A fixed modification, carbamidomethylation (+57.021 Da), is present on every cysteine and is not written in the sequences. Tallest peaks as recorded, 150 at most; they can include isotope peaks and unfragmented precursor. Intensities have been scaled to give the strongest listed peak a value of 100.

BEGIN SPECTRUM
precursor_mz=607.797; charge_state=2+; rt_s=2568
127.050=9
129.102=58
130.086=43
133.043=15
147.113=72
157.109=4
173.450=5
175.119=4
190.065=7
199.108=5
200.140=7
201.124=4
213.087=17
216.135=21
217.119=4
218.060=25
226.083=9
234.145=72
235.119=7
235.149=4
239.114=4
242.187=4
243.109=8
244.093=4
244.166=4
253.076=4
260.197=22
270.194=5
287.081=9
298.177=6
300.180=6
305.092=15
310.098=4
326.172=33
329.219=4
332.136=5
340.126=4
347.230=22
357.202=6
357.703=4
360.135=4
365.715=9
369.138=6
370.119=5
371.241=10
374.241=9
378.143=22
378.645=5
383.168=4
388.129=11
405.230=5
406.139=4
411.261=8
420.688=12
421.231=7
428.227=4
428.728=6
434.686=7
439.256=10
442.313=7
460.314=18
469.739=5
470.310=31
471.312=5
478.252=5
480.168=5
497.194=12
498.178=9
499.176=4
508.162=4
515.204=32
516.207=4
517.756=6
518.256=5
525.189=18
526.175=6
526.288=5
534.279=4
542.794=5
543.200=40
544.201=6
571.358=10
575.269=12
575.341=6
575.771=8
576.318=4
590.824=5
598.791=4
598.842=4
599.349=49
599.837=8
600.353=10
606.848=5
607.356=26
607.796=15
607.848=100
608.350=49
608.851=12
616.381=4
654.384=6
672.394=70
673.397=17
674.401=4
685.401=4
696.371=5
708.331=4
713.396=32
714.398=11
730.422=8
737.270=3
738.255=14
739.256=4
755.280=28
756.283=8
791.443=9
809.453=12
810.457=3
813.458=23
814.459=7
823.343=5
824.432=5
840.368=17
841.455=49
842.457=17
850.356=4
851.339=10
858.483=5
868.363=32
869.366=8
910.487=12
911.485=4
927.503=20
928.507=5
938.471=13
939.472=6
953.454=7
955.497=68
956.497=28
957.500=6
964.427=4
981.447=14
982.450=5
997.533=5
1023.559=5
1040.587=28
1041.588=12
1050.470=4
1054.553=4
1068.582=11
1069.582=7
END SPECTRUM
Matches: {"CGSTHPDILSK": "almost certain"}
PTMs: only the fixed ones; Elemental formula: C50H83N15O18S; Monoisotopic mass: 1213.5761 Da; Matched intensity: 47%; Bond coverage: 10 of 10; Taxon: Fusobacterium nucleatum; Observed mass: 1213.579 Da; Order taken from the database: none
Peak identities:
* 147.11 = y1
* 234.15 = y2
* 347.23 = y3
* 460.31 = y4
* 575.34 = y5
* 672.39 = y6
* 809.45 = y7
* 405.23 = y7++
* 997.53 = y9
* 1054.55 = y10
* 218.06 = b2
* 305.09 = b3
* 406.14 = b4
* 543.20 = b5
* 755.28 = b7
* 378.14 = b7++
* 868.36 = b8
* 434.69 = b8++
* 981.45 = b9
* 129.10 = y1-H2O
* 130.09 = y1-NH3
* 216.14 = y2-H2O
* 217.12 = y2-NH3
* 329.22 = y3-H2O
* 654.38 = y6-H2O
* 791.44 = y7-H2O
* 287.08 = b3-H2O
* 388.13 = b4-H2O
* 525.19 = b5-H2O
* 737.27 = b7-H2O
* 369.14 = b7-H2O++
* 850.36 = b8-H2O
* 1050.47 = b10-H2O
* 133.04 = a1
* 190.07 = a2
* 515.20 = a5
* 840.37 = a8
* 953.45 = a9
* 598.79 = precursor-H2O++
* 607.80 = precursor++
* 201.12 = internal-LS
* 213.09 = internal-PD
* 235.12 = internal-HP
* 239.11 = internal-TH
* 326.17 = internal-PDI
* 383.17 = internal-GSTH
* 439.26 = internal-PDIL
* 526.29 = internal-PDILS
* 235.15 = y2 isotope
* 378.65 = b7++ isotope
* 516.21 = a5 isotope
* 544.20 = b5 isotope
* 673.40 = y6 isotope
* 674.40 = y6 2nd isotope
* 756.28 = b7 isotope
* 810.46 = y7 isotope
* 869.37 = b8 isotope
* 982.45 = b9 isotope
Probably co-isolated: RLTVENQNLK, charge 2, m/z 607.85; its peaks: y2 260.20, b2 270.19, b3 371.24, y3 374.24, b4 470.31, b5 599.35, b6 713.40, b7 841.46, b8 955.50, b9 1068.58

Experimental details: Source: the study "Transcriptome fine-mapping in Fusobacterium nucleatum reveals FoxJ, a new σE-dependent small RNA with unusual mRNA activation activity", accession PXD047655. The analysed material came from Fusobacterium nucleatum subsp. nucleatum ATCC 23726. The sample: strain: ATCC 23726; material: cells; genome: NZ_CP028109.1. For digestion, trypsin was used. Instrument: Orbitrap Fusion (fragmentation by HCD).